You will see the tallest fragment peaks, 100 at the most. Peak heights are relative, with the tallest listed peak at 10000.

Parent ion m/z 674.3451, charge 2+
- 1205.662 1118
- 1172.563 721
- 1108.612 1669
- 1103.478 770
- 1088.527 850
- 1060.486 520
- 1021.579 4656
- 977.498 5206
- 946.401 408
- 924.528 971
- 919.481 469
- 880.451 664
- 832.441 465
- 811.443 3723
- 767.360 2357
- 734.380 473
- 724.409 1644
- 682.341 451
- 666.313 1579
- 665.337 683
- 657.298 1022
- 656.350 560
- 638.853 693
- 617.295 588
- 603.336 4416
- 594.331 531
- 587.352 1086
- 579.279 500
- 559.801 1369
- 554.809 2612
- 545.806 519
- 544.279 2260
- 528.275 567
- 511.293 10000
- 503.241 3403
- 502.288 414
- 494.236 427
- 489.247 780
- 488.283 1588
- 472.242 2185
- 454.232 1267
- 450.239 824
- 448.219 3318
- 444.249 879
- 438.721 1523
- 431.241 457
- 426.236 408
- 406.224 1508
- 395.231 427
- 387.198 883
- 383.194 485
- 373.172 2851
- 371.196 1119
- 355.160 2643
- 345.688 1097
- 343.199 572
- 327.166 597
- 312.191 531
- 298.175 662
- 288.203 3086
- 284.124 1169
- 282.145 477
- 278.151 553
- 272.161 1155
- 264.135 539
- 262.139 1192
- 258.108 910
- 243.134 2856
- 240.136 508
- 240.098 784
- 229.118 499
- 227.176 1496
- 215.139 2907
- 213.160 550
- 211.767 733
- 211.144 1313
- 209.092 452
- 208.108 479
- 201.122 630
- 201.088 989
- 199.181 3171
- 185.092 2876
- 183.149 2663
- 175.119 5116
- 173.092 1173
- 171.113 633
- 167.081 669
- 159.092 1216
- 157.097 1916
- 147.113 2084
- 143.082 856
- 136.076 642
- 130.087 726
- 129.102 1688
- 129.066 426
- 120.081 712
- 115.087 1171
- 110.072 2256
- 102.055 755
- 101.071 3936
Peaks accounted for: 147.113 [y1 +K]; 278.151 [y2 +M]; 450.239 [y4 +TA]; 579.279 [y5 +E]; 666.313 [y6 +S]; 767.360 [y7 +T]; 880.451 [y8 +I]; 977.498 [y9 +P]; 489.247 [y9++]; 243.134 [b2 +IE]; 371.196 [b3 +Q]; 129.102 [y1-H2O]; 130.087 [y1-NH3]; 1088.527 [y10-NH3]; 544.279 [y10-H2O++]; 215.139 [a2]; 343.199 [a3]; 665.337 [precursor-H2O++]; 101.071 [immonium Q]; 102.055 [immonium E]
Proposed sequence: IEQPITSETAMK - 0.99
PTMs: none | Molecular formula: C57H98N14O21S | Share of listed intensity explained: 23% | Protein match: Large ribosomal subunit protein uL23 (RPL25, P04456) | Position in protein: 63-74 | Order not fixed by the main ion series: I1-E2, T9-A10

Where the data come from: The sample was prepared from Saccharomyces cerevisiae. Experimental condition: material: affinity-purified protein complexes from cell lysate; medium: YPD rich medium; time: grown to OD600 1.0; extract: anti-FLAG or IgG bead affinity purification, on-bead trypsin digest. enzyme=trypsin. Instrument: Q Exactive HF; fragmentation: HCD.